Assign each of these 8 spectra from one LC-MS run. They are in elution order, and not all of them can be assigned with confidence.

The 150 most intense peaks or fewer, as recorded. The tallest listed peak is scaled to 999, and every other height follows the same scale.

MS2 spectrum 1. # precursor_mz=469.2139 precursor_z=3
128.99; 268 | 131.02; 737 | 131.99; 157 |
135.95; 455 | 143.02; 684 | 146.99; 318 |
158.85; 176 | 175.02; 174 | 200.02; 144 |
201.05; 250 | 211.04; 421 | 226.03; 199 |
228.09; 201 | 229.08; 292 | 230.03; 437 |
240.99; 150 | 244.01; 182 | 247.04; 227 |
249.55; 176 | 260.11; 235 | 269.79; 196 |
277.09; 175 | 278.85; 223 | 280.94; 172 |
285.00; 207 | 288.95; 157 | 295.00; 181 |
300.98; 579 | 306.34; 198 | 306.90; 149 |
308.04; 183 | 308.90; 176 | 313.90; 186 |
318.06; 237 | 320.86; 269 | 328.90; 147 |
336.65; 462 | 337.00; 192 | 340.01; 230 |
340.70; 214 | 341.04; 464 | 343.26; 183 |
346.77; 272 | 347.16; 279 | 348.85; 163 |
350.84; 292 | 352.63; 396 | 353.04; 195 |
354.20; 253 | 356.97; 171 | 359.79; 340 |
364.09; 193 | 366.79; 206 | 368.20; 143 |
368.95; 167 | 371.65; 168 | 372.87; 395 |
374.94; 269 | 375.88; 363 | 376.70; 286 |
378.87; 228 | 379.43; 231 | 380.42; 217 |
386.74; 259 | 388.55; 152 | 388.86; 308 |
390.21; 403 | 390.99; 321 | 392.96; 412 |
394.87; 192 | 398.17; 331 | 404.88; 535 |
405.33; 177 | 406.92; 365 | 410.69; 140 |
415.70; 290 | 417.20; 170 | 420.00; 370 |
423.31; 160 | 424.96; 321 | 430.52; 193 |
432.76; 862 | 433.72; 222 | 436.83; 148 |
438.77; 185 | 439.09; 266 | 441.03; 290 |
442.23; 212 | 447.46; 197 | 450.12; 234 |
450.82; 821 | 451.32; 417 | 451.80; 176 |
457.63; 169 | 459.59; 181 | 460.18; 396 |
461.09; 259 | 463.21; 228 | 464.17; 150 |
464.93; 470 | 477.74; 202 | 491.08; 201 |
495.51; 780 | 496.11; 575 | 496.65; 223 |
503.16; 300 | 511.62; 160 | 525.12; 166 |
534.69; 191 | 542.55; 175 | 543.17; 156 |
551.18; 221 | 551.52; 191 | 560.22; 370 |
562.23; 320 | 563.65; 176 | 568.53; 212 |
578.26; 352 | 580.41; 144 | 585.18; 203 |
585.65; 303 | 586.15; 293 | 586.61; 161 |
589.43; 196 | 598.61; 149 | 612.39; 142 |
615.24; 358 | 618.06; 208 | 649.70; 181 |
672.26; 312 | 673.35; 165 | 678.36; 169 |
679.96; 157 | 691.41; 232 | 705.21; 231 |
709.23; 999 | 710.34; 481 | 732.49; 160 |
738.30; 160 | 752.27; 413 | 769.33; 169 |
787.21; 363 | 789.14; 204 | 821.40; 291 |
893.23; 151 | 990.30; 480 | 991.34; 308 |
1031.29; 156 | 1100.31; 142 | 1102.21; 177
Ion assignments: no ion series assigned
Proposed peptide: unidentified
Measured neutral mass: 1404.620 Da

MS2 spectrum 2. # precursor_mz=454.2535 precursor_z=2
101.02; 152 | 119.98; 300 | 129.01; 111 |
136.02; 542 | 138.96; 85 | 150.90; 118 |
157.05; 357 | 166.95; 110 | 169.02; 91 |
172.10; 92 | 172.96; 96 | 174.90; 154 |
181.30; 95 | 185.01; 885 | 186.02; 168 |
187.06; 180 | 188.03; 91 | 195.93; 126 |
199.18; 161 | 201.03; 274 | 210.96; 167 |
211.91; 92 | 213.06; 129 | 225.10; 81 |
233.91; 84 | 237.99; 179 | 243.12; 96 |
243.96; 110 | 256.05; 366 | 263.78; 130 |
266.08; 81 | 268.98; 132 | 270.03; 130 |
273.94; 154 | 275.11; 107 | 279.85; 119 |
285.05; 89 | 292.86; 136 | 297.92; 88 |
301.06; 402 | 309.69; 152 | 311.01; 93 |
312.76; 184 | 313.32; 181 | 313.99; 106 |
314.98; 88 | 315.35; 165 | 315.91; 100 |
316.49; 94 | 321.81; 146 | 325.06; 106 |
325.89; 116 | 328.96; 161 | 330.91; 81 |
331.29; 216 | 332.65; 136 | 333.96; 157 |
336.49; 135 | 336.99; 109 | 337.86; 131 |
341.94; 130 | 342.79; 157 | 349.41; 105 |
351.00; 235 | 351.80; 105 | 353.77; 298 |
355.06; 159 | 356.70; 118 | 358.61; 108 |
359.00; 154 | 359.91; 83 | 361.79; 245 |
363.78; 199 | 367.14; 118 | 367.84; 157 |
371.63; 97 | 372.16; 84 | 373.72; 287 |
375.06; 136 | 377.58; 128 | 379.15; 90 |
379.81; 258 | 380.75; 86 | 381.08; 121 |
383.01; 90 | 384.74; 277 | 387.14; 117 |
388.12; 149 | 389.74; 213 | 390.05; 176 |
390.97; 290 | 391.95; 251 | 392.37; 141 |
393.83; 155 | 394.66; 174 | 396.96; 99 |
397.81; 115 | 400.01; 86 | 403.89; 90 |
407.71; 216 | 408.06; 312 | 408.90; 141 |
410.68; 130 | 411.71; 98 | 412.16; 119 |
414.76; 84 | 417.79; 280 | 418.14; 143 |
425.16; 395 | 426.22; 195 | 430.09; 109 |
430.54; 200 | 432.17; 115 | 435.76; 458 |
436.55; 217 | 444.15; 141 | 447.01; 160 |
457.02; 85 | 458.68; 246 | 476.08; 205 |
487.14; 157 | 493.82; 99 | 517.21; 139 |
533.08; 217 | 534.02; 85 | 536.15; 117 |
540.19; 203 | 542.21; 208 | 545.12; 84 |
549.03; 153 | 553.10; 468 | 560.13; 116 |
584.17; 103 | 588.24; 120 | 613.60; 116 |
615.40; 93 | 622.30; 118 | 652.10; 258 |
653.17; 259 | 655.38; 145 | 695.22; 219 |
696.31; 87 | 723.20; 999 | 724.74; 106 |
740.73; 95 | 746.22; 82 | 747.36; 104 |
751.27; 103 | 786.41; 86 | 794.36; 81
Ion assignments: y1 +R 174.90, y3 +SY 425.16, y4 +Q 553.10, y6 +AV 723.20, b2 +AL 185.01, b3 +A 256.05, b4 +V 355.06, y3-NH3 408.06, b2-H2O 166.95, b3-H2O 237.99, a2 157.05, imm(Y) 136.02
Proposed peptide: ALAVQSYR [0.80]
Measured neutral mass: 906.492 Da

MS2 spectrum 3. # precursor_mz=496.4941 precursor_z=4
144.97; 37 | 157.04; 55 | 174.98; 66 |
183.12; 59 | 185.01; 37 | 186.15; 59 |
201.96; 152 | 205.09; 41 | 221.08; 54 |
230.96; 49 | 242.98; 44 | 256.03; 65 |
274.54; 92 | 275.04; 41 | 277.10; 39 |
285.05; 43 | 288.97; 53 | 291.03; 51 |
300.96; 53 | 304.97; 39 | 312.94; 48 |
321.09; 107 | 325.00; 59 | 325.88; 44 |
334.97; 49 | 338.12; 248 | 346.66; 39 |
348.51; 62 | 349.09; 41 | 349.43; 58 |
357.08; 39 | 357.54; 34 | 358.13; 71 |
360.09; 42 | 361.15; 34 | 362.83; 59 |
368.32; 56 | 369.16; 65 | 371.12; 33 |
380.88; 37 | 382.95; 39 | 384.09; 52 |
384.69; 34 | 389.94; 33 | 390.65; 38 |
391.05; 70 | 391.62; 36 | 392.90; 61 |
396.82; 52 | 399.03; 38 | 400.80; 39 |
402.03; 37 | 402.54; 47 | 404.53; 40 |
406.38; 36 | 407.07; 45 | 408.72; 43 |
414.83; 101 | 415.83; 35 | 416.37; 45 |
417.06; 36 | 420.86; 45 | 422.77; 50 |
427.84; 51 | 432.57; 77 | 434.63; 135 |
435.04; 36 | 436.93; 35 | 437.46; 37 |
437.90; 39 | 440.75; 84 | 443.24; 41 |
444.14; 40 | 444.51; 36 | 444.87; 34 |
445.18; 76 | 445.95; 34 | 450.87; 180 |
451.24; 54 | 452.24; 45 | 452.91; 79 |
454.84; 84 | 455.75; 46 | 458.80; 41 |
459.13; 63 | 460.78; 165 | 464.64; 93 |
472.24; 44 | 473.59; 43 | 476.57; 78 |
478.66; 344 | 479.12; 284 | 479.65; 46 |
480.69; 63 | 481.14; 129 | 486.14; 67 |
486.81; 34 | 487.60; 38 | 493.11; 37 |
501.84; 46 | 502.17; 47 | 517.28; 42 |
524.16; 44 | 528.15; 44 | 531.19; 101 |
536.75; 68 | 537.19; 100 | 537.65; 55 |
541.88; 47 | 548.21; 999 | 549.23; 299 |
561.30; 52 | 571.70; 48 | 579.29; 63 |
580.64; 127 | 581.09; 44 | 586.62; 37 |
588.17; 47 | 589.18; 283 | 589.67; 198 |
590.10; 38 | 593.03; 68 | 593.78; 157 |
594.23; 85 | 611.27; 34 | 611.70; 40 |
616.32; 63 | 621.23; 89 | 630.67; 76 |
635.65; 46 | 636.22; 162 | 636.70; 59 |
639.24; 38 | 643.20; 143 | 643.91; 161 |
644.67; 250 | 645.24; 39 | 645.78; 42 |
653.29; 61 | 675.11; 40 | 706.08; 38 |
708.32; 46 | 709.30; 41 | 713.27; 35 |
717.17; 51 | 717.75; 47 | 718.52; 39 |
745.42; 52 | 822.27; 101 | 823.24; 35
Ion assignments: y2 +YR 338.12, y4 +PL 548.21, y4^2 274.54, y7^2 +GQM(ox) 440.75, b2 +SG 144.97, b3 +G 201.96, b4 +F 349.09, b5 +H 486.14, b7 +KV 713.27, b12^2 580.64, b13^2 +Q 644.67, y4-NH3 531.19, y2-NH3 or a4 321.09, y4 13C 549.23
Proposed peptide: SGGFHKVGFEGGQM(ox)PLYR [0.99]
Modified residues: oxidation on M14 | Molecular formula: C89H131N25O25S | Measured neutral mass: 1981.947 Da | Residues the ladder does not order: S1-G2, K6-V7, G8-G11, P15-L16, Y17-R18

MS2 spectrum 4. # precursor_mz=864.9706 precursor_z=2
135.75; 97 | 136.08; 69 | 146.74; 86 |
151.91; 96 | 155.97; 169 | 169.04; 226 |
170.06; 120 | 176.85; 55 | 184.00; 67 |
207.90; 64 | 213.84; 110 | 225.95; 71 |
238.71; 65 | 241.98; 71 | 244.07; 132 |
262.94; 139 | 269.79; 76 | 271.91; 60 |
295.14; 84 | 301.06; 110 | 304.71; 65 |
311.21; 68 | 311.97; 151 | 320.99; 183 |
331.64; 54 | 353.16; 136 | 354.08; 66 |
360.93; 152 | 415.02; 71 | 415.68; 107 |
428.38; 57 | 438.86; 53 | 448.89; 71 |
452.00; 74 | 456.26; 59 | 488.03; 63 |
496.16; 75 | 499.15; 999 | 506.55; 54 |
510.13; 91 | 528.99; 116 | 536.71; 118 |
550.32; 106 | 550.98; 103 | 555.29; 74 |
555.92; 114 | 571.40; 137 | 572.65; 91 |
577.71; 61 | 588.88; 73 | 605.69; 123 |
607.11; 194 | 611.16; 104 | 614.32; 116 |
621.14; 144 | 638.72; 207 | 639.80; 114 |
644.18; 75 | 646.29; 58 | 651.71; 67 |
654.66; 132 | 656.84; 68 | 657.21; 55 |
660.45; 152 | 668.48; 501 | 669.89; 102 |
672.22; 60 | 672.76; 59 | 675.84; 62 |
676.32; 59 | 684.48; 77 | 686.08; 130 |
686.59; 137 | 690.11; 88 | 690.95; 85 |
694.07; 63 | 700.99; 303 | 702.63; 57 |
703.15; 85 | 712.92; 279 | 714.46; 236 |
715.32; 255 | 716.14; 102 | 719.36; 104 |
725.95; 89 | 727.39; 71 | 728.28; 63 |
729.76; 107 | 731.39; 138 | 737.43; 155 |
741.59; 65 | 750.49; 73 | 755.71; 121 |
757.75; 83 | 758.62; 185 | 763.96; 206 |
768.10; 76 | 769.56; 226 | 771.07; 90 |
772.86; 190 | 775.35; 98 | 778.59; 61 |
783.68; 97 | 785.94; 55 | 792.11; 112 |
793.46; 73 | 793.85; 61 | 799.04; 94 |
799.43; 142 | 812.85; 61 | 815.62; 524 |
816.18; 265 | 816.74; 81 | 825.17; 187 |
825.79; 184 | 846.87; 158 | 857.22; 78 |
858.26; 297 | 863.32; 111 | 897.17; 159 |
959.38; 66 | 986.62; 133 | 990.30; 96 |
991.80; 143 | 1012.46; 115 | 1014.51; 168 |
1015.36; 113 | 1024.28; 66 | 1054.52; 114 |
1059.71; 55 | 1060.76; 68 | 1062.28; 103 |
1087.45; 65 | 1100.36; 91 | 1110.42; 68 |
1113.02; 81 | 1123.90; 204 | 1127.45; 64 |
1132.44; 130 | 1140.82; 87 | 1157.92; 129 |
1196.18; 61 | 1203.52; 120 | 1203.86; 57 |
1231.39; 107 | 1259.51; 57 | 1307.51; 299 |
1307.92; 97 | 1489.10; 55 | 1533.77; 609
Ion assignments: no ion series assigned
Proposed peptide: no confident match
Measured neutral mass: 1727.927 Da

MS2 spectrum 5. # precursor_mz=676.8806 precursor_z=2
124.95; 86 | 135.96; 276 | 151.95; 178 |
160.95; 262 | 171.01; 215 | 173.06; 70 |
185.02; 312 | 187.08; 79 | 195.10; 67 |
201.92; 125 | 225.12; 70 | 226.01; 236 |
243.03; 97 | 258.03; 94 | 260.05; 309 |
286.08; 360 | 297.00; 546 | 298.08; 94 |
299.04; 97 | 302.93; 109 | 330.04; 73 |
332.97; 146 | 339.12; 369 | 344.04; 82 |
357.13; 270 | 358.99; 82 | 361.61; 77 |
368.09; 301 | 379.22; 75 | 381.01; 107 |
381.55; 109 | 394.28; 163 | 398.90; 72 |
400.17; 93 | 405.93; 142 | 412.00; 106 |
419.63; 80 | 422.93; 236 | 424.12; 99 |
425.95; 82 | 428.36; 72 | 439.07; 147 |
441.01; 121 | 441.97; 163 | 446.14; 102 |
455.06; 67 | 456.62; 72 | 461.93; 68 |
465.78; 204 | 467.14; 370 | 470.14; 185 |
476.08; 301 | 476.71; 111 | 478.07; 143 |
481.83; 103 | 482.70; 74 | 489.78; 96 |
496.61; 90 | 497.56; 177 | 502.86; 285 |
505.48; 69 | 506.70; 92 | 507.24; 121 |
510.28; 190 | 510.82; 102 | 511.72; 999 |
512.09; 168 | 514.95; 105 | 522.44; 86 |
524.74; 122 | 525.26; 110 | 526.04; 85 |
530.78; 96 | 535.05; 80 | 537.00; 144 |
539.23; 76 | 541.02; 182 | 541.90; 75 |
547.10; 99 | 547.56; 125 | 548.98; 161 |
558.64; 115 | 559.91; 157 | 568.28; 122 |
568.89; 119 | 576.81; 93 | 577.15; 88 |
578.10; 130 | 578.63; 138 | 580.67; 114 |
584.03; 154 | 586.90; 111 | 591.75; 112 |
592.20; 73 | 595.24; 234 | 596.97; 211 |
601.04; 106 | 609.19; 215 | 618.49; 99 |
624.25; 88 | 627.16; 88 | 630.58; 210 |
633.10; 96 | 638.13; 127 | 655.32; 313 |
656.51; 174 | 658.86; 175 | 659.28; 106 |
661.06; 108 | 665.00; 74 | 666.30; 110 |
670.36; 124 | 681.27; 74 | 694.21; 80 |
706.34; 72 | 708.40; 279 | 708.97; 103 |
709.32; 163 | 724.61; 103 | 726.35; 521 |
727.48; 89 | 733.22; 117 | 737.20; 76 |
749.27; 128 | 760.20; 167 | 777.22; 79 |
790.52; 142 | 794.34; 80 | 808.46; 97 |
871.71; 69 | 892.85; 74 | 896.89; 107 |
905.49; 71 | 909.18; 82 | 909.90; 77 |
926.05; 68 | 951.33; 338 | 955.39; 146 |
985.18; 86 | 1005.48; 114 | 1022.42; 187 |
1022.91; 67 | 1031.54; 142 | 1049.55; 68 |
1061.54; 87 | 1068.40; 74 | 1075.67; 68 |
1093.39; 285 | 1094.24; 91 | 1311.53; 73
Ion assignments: y2 +AA 160.95, y3 +V 260.05, y7 627.16, b2 +AL 185.02, b3 +T 286.08, b4 +A 357.13, b5 +L 470.14, b7 +NA 655.32, b8 +A 726.35, b10 +PQ 951.33, b11 +A 1022.42, y8-NH3 681.27, y12-H2O 1049.55, b4-H2O 339.12, b11-NH3 1005.48, a3 258.03, b7 13C 656.51, b8 13C 727.48
Proposed peptide: ALTALNAAPQAAVAA [0.99]
Modified residues: none | Molecular formula: C59H101N17O19 | Measured neutral mass: 1351.747 Da | Residues the ladder does not order: A1-L2, N6-A7, P9-Q10

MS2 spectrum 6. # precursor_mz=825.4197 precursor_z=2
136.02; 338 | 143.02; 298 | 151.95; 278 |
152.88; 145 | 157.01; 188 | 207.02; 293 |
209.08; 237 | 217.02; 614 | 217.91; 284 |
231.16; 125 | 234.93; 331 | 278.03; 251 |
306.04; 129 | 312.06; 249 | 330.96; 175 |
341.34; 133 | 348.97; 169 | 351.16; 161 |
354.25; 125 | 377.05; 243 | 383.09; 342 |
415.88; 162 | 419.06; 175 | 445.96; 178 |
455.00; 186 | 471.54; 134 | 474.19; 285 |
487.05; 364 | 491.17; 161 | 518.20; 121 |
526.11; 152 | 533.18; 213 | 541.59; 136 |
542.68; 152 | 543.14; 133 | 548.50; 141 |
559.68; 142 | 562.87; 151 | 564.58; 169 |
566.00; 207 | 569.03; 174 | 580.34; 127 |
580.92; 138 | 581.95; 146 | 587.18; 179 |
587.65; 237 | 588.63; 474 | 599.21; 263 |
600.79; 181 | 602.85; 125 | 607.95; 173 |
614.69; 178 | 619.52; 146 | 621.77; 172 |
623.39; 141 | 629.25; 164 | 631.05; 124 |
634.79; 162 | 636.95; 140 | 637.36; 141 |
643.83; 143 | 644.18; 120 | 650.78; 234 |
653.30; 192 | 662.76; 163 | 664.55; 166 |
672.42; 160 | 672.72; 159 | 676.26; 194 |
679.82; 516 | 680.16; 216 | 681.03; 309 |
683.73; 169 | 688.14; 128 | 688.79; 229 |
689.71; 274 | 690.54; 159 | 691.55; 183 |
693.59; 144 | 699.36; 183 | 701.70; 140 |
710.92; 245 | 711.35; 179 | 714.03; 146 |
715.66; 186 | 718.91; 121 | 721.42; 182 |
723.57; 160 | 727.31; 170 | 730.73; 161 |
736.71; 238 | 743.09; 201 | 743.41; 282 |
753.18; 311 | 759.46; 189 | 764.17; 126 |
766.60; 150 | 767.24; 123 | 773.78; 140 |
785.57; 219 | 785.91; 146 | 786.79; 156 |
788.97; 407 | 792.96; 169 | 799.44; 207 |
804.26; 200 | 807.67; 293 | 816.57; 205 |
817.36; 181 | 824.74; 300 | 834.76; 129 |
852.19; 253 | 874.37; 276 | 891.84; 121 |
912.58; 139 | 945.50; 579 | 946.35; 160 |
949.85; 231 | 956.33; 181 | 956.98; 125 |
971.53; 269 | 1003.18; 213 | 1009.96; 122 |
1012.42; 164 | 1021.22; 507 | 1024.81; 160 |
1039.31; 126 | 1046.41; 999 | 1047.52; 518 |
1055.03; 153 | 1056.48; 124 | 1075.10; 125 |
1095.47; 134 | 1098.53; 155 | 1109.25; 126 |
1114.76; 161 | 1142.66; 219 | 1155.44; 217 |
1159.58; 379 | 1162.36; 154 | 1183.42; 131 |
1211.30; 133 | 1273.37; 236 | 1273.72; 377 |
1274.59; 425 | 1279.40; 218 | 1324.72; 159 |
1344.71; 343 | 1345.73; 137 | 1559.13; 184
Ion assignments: y5 543.14, y7 +AL 727.31, y8 +F 874.37, y9 +A 945.50, y10 +T 1046.41, y11 +I 1159.58, y11^2 580.34, y12 +N 1273.72, y12^2 637.36, y13 +A 1344.71, b2 +M(ox)S 234.93, b3 +A 306.04, b4 +A 377.05, b5 +N 491.17, b2-H2O 217.02, b5-NH3 474.19, b6-NH3 587.18, a2 207.02, a3 278.03, p-H2O^2 816.57, y9 13C 946.35, y10 13C 1047.52, y13 13C 1345.73
Proposed peptide: M(ox)SAANITAFALEAAPR [0.99]
Modified residues: oxidation on M1 | Molecular formula: C71H116N20O23S | Measured neutral mass: 1648.825 Da | Residues the ladder does not order: M1-S2, A10-L11, E12-R16

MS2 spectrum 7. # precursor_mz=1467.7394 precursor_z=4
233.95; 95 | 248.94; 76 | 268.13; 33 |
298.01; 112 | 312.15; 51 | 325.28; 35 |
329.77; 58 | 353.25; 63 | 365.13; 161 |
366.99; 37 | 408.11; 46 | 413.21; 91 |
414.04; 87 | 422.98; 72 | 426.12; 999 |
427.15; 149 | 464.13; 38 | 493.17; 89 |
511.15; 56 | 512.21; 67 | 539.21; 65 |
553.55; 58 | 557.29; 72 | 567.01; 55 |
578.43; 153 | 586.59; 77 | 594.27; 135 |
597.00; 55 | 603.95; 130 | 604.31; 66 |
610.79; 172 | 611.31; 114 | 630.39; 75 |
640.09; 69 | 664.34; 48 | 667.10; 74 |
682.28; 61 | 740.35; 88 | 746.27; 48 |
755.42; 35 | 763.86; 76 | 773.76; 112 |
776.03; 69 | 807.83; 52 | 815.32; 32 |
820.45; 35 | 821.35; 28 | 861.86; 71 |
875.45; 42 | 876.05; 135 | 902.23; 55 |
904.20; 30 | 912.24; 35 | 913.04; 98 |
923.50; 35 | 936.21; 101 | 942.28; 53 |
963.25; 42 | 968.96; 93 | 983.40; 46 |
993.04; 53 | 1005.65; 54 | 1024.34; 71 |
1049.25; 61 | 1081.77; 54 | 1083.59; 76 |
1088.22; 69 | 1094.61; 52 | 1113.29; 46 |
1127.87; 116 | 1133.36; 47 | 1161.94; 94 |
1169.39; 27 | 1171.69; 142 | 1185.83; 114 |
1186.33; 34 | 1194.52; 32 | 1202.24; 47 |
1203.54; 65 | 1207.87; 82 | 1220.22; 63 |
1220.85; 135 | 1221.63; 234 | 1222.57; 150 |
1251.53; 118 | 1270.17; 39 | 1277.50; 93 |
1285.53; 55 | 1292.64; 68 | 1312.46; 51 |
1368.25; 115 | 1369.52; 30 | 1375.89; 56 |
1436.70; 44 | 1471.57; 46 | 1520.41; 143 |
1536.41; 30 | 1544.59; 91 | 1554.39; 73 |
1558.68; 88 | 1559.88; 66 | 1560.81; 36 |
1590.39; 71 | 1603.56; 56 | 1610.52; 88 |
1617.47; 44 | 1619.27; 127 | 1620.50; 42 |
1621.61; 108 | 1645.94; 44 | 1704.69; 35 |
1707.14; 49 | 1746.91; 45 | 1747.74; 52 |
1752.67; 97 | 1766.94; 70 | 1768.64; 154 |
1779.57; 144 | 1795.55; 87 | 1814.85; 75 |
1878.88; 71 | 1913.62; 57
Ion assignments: no ion series assigned
Proposed peptide: no confident match
Measured neutral mass: 5866.928 Da

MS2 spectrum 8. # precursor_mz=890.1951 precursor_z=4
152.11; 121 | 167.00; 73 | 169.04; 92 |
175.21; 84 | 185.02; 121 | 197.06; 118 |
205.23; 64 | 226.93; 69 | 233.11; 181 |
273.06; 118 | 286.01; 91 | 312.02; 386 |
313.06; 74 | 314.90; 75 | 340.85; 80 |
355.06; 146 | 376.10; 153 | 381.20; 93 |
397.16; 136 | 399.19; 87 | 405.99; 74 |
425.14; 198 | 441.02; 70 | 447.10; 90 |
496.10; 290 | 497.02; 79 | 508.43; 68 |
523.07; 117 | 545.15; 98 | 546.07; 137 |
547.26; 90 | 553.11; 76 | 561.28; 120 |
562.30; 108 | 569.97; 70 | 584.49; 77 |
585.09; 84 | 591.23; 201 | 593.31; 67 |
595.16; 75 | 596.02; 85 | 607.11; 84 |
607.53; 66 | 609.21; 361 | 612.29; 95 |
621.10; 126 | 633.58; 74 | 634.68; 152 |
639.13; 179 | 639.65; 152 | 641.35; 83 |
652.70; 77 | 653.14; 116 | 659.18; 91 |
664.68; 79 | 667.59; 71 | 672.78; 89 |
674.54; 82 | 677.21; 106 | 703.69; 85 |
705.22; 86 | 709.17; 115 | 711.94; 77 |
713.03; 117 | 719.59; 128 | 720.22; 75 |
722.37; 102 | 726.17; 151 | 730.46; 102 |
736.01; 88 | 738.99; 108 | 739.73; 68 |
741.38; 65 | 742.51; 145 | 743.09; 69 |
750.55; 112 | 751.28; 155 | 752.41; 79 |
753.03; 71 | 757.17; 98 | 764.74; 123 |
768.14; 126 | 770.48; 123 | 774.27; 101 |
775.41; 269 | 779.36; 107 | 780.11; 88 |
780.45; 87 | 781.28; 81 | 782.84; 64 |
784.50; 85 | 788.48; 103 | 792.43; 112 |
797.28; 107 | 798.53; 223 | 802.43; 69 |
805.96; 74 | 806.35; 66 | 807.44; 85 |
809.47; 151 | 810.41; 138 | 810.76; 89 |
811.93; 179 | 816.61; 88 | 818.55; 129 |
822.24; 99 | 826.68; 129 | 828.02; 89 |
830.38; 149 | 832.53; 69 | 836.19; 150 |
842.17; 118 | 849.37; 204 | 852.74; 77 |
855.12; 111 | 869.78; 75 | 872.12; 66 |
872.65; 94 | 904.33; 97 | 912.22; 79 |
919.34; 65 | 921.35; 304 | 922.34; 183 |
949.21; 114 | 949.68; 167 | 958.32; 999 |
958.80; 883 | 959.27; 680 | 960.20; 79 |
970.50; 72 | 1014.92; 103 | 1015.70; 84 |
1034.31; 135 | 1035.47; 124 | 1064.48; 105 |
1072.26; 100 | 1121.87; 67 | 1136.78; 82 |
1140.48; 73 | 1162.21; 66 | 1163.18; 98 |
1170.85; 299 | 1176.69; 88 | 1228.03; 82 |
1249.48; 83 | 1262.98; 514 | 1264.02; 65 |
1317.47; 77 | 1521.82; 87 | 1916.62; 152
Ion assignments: y1 +R 175.21, y4 +KLE 545.15, y6 +EK 802.43, y13 1521.82, y14^2 +T 811.93, y17^2 +PPV 958.32, y17^3 639.65, y18^2 +I 1014.92, y18^3 677.21, y21^2 +PVD 1170.85, y23^2 +PS 1262.98, b3 +M(ox)LD 376.10, b4 +A 447.10, b5 +V 546.07, b6 +I 659.18, b7 +D 774.27, b8 +F 921.35, y3-H2O 399.19, y6-H2O 784.50, b6-H2O 641.35, a2 233.11, b8 13C 922.34
Proposed peptide: M(ox)LDAVIDFLPSPVDIPPVTGTDEDDSEKKLER [0.99]
Modified residues: oxidation on M1 | Molecular formula: C155H249N37O56S | Measured neutral mass: 3556.751 Da | Residues the ladder does not order: M1-D3, P10-S11, P12-D14, P16-V18, G20-S26, E27-K28, K29-E31

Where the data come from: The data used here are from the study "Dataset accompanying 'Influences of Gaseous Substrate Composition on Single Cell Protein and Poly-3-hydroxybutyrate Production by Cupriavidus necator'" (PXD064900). The sample analysed here came from Cupriavidus necator H16. Recorded for this sample: strain: H16 (ATCC 17699); material: cell pellet; medium: defined minimal medium DSM 55 modified. Digestion: trypsin. The instrument in this experiment was Orbitrap Fusion Lumos. Fragment tolerance: 0.5 m/z.